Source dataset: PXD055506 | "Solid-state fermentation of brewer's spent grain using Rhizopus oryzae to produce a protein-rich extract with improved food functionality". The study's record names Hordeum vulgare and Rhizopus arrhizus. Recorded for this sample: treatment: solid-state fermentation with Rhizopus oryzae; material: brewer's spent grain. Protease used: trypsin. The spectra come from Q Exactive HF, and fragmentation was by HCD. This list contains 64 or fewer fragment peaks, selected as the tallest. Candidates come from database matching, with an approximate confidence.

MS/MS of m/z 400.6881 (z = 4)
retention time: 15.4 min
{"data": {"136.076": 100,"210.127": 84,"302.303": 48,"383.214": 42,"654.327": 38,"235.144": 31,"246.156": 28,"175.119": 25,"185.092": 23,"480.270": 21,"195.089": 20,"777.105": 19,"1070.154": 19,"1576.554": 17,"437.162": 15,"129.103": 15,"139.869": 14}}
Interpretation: DPNYGHYVSSPHAR 90%
PTMs: none | Molecular formula: C70H98N22O22 | Precursor mass error: +0.4 ppm | Intensity explained: 53% | Protein: Probable non-specific lipid-transfer protein (LTP2, P20145) | Protein positions: 76-89 | Observed mass: 1598.723 Da
Interpreted peaks: 136.076: Y immonium, 175.119: y1, 185.092: a2, 195.089: int(GH), 246.156: y2, 383.214: y3, 480.270: y4, 654.327: y6